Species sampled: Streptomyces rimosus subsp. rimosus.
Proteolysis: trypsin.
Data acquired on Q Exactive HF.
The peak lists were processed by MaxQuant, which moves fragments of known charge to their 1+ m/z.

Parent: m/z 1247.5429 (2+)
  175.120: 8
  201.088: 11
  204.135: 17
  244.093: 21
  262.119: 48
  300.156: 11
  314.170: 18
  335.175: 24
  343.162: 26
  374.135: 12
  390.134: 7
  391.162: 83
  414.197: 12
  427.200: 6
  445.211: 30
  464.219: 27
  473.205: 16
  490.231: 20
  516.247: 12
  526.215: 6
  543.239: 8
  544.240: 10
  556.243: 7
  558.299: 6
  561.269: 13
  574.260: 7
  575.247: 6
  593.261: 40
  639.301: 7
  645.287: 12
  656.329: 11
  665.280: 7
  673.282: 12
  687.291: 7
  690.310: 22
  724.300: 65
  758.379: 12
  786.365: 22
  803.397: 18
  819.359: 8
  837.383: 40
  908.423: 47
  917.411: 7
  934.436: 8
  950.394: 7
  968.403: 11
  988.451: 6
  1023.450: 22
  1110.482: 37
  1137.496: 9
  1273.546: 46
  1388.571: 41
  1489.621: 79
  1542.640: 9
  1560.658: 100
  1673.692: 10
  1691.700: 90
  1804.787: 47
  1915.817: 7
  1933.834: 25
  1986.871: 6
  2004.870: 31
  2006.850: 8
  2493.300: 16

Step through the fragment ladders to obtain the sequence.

The uncharged mass of the precursor at m/z 1247.5429 (2+) is 2493.071 Da.

From the C-terminus, the y series, with water plus one proton (19.018) as its origin:
y2 204.135: +185.117 = a gap that could be G + K
y3 335.175: +131.040 = M
y4 464.219: +129.044 = E
y5 593.261: +129.042 = E
y6 724.300: +131.039 = M
y7 837.383: +113.083 = L/I
y8 908.423: +71.040 = A
y9 1023.450: +115.027 = D
y10 1110.482: +87.032 = S
y11 1273.546: +163.064 = Y
y12 1388.571: +115.025 = D
y13 1489.621: +101.050 = T
y14 1560.658: +71.037 = A
y15 1691.700: +131.042 = M
y16 1804.787: +113.087 = L/I
y17 1933.834: +129.047 = E
y18 2004.870: +71.036 = A
Remainder from the last y ion to MH+: 489.21 = a stretch of undetermined residues

b-ion series, N-terminus onward, starting at 1.007 (a proton):
b2 262.119: +261.112 = a gap that could be F + N
b3 391.162: +129.043 = E
b4 490.231: +99.069 = V
b5 561.269: +71.038 = A
b6 690.310: +129.041 = E
b7 803.397: +113.087 = L/I
b8 934.436: +131.039 = M

That gives <261.112>EVAELMATDYSDALMEEM<185.117>; these steps do not settle the rest. L = Leu or Ile.

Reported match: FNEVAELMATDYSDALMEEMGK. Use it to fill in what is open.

261.112: FN, 261.111 by calculation
185.117: GK, 185.116 by calculation
The whole peptide comes to 2493.075 Da, against 2493.071 measured.

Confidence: 0.98
Peak identities:
204.135  y2+
335.175  y3+
464.219  y4+
593.261  y5+
724.300  y6+
837.383  y7+
908.423  y8+
1023.450  y9+
1110.482  y10+
1273.546  y11+
1388.571  y12+
1489.621  y13+
1560.658  y14+
1691.700  y15+
1804.787  y16+
1933.834  y17+
2004.870  y18+
262.119  b2+
391.162  b3+
490.231  b4+
561.269  b5+
690.310  b6+
803.397  b7+
934.436  b8+
575.247  y5-H2O+
1542.640  y14-H2O+
1673.692  y15-H2O+
1915.817  y17-H2O+
374.135  b3-NH3+
473.205  b4-NH3+
544.240  b5-NH3+
673.282  b6-NH3+
786.365  b7-NH3+
917.411  b8-NH3+
988.451  b9-NH3+
201.088  int(AE)
244.093  int(NE)
300.156  int(EVA)
314.170  int(AEL)
343.162  int(NEV)
390.134  int(MEE)
414.197  int(NEVA)
445.211  int(AELM)